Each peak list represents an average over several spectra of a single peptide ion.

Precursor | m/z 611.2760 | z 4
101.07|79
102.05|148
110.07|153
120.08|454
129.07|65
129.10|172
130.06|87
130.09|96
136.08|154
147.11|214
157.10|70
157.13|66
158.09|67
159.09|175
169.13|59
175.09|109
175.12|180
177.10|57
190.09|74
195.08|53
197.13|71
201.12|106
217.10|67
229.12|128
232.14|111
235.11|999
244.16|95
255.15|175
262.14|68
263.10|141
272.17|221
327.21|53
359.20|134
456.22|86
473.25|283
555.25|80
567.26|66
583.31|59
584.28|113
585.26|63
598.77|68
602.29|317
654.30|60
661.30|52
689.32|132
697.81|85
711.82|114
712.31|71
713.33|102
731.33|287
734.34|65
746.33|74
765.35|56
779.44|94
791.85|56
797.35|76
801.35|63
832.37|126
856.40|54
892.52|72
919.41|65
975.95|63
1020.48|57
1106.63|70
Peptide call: DFNPSGIILSGGPESTTEENSPR + a potassium ion in place of a proton (+37.956 Da) (site open)
Confidence: 0.90
Protein: GMP synthase [glutamine-hydrolyzing] (guaA, P04079); Organism: Escherichia coli
Annotation: 102.05: E immonium | 120.08: F immonium | 158.09: y1-17 | 175.12: y1 | 201.12: internal-LS | 235.11: a2 | 255.15: y2-17 | 263.10: b2 | 272.17: y2 | 359.20: y3 | 456.22: y4-17 | 473.25: y4 | 584.28: y5-18 | 585.26: y5-17 | 602.29: y5 | 713.33: b7-18 | 731.33: b7 | 832.37: y7 | 856.40: y16^2+ | 975.95: y19-18^2+ | 1020.48: y9

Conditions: The biological material was derived from Escherichia coli. The spectra were recorded with HCD fragmentation.